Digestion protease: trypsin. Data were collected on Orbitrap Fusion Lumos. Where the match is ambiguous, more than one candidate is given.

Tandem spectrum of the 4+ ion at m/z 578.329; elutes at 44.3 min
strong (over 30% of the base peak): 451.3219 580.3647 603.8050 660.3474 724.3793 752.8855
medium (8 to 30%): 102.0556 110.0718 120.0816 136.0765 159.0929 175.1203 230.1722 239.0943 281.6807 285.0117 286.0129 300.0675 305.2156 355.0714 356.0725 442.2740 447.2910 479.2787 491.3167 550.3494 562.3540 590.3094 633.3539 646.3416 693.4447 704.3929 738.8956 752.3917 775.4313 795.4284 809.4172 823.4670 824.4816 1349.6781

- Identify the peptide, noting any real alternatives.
    [+304.2071]-DDTGRVEELQGLLEK[+304.2071], 99%

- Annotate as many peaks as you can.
  y1+	451.3219
y2+	580.3647
y3+	693.4447
b8++	603.8050
b9++	660.3474
b10++	724.3793
b11++	752.8855
b12++	809.4172
y2-H2O+	562.3540
y2-H2O++	281.6807
imm E	102.0556
cleaved tag	305.2156

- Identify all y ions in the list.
  y1, y2 and y3.

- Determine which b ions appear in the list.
  b8, b9, b10, b11 and b12.

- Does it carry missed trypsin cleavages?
  1, located after R5.

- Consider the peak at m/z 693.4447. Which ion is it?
  Ion y3+ is the peak at m/z 693.4447: the last 3 residues (LEK), charge 1+.